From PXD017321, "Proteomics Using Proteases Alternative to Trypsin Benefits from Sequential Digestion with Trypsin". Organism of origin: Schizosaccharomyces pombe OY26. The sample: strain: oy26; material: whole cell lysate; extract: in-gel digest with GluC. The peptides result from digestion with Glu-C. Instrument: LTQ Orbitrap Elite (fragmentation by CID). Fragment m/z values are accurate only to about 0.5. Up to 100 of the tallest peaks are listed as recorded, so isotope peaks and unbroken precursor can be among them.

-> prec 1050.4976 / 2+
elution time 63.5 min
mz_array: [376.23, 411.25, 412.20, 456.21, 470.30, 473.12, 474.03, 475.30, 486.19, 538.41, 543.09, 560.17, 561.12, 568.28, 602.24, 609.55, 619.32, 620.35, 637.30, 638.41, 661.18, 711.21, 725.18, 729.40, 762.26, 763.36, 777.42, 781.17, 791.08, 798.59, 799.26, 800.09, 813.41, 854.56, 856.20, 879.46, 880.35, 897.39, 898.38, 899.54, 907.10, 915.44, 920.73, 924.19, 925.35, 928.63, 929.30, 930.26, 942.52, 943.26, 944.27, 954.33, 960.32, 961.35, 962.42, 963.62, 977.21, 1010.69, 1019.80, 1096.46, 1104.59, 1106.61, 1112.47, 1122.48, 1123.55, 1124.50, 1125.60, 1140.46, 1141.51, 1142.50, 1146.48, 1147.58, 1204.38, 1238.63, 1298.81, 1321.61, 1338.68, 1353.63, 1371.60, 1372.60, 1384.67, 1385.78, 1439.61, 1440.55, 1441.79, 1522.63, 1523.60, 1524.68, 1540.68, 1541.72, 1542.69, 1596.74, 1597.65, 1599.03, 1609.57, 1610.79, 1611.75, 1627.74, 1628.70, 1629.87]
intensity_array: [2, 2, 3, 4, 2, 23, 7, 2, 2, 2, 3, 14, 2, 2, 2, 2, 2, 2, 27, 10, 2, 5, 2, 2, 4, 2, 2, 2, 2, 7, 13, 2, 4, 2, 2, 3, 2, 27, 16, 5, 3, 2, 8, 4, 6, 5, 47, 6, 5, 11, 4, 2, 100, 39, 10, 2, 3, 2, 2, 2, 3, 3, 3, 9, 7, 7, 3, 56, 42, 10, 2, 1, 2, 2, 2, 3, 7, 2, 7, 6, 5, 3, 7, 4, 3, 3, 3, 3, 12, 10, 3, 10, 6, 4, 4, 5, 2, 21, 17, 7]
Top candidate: NEPYPKPQSVPTTTSPNNE - very strong, 99%
Mods: none | Formula: C90H138N24O34 | Calculated mass: 2098.9807 Da | Share of listed intensity explained: 65% | Cleavages seen: 9 of 18 | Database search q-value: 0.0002 | Neutral mass: 2098.981 Da | Residues the ladder does not order: N1-E2, P3-Y4, P5-K6, P7-V10, P11-T12, N17-E19
Marked peaks:
ion	m/z
y3	376.23
y4	473.12
y5	560.17
y6	661.18
y7	762.26
y9	960.32
y13	1371.60
y15	1596.74
y15^2+	799.26
y17^2+	929.30
b10	1140.46
b12	1338.68
b13	1439.61
b14	1540.68
b15	1627.74
y4-NH3	456.21
y5-NH3	543.09
y9-NH3	943.26
y13-H2O	1353.63
b4-H2O	486.19
b6-H2O	711.21
b10-H2O	1122.48
b12-NH3	1321.61
b14-H2O	1522.63
b14-NH3	1523.60
a10	1112.47
y4 isotope	474.03
y5 isotope	561.12
y7 isotope	763.36
y9-NH3 isotope	944.27
y9 isotope	961.35
b10 isotope	1141.51
y13 isotope	1372.60
b13 isotope	1440.55
b14 isotope	1541.72
y15 isotope	1597.65
b15 isotope	1628.70